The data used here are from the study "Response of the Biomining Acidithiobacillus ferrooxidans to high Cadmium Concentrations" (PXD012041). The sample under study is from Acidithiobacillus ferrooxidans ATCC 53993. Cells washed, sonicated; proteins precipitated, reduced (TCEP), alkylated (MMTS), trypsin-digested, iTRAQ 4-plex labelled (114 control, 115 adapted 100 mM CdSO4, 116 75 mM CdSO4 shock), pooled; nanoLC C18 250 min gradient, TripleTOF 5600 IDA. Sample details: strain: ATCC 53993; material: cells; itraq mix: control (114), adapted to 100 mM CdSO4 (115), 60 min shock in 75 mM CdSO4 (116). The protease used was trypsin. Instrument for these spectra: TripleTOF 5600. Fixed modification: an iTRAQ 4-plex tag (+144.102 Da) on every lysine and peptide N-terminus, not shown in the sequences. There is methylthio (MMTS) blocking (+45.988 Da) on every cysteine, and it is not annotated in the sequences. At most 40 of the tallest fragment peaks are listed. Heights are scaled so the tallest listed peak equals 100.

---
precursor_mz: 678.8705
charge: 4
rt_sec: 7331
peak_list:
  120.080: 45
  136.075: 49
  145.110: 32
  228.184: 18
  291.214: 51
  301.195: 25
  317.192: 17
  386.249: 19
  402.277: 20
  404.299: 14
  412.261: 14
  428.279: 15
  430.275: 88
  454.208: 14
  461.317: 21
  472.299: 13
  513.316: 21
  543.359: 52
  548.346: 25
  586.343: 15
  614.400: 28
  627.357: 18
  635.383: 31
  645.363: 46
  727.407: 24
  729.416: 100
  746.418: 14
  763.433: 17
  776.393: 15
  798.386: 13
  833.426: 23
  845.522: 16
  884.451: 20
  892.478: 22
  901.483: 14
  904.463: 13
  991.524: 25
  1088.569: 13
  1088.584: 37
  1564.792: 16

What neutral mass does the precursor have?
The m/z less the proton mass (1.00728), all multiplied by 4, is 2711.453 Da.

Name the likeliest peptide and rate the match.
1. ITALADYFNAQKPPMQSSGIK [secure]

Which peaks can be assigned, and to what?
b6 = 729.416, b3 = 430.275, b4 = 543.359, y1 = 291.214, Y immonium = 136.075, F immonium = 120.080, y9 = 1088.584, tag ion = 145.110, y5 = 635.383, b5 = 614.400, y8 = 991.524, y4 = 548.346, b7 = 892.478, y3 = 461.317, a3 = 402.277, y6 = 763.433, internal NAQK = 586.343, b3-H2O = 412.261, y6-NH3 = 746.418, y2 = 404.299, internal PPMQ = 454.208, b14-NH3 2+ = 901.483, internal AQK = 472.299
Likely also present: ATITNMGAELGATTSVFPSDAVTRR/4 at m/z 678.35, with b2 = 317.192, b5 = 645.363, b7 = 833.426, b8 = 904.463, y15 = 1564.792